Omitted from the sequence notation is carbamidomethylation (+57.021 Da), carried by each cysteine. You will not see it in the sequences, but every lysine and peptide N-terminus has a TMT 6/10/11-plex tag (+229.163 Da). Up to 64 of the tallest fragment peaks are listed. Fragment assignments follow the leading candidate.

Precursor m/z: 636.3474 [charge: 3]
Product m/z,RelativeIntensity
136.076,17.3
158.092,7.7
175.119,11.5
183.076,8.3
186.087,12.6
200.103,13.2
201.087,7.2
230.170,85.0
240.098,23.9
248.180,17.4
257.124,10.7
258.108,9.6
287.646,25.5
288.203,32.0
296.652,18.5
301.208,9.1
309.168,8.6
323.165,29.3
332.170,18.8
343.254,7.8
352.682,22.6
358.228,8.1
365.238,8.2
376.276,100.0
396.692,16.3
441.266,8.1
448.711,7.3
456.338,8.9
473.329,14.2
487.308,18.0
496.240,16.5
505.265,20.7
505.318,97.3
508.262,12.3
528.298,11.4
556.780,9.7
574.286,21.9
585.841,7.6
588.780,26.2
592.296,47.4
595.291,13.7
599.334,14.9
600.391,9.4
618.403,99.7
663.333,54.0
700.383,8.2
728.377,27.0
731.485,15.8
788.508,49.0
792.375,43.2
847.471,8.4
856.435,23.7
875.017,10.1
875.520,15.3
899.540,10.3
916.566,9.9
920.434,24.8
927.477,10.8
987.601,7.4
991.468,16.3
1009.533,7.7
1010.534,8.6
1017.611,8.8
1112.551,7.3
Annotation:
internal-QG-CO: 158.092
internal-AE-H2O: 183.076
internal-QG: 186.087
internal-QA: 200.103
internal-AE: 201.087
cleaved tag: 230.170
internal-EQ-H2O: 240.098
internal-AQG: 257.124
internal-EQ: 258.108
b1: 301.208
b2: 358.228
y1: 376.276
b3-CH4SO: 441.266
y2-H2O: 487.308
b3: 505.265
y2: 505.318
b4-CH4SO: 528.298
b4-H2O: 574.286
b4: 592.296
b5-CH4SO: 599.334
y3-H2O: 600.391
y3: 618.403
b5: 663.333
b6-CH4SO: 728.377
y4: 731.485
y5: 788.508
b6: 792.375
b7-CH4SO: 856.435
y6-NH3: 899.540
y6: 916.566
b7: 920.434
b8-CH4SO: 927.477
y7: 987.601
b8: 991.468
b10-CH4SO: 1112.551
Top hit: AGM(ox)SAEQAQGLLEK
Confidence: 99%
Modified residues: oxidation on M3
Calculated monoisotopic mass: 1906.0236 Da
Precursor mass error: -1.7 ppm
Matched intensity: 69%
Bonds covered: 13 of 13
From protein: Glutathione S-transferase kappa 1 (GSTK1, Q9Y2Q3)
Position in protein: 145-158

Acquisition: Species of origin: Homo sapiens. The sample: material: lung tissue; clinical group: never-smoker lung adenocarcinoma without EGFR or ALK alteration; extract: tryptic peptides, high-pH reversed-phase fraction, global proteome; fraction: 15. Protease used: trypsin. Instrument used: Q Exactive. Fragmentation used: HCD.